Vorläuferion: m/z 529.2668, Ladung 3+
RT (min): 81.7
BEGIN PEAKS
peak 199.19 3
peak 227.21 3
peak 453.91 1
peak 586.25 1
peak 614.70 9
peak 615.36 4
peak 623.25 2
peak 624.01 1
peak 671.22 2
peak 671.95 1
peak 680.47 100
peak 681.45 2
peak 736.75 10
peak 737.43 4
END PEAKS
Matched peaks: 614.70 = y11++, 680.47 = y12++, 736.75 = y13++, 227.21 = b2+, 671.22 = y12-H2O++, 199.19 = a2+
Suggested sequence: ILMGSDDIDQHTLK
Est. probability: 0.90
Molecular formula: C67H112N18O24S
Theoretical neutral mass: 1584.7818 Da
Bond coverage: 3 of 13
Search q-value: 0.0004
From protein: Amidase (B9G79_05750, A0A1Z3N6M9)
Species: Bdellovibrio bacteriovorus
Observed mass: 1584.779 Da
Residues whose order the peaks leave open: G4-K14

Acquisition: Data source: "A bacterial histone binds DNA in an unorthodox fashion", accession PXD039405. Conditions of this sample: organism: Bdellovibrio bacteriovorus; material: cells; extract: sucrose gradient top fraction (soluble cytosolic proteins); method: LTQ Orbitrap Velos, CID, 120 min stepped gradient. Enzyme: trypsin. Precursor fragmentation: CID. Fragment tolerance: 0.5 m/z.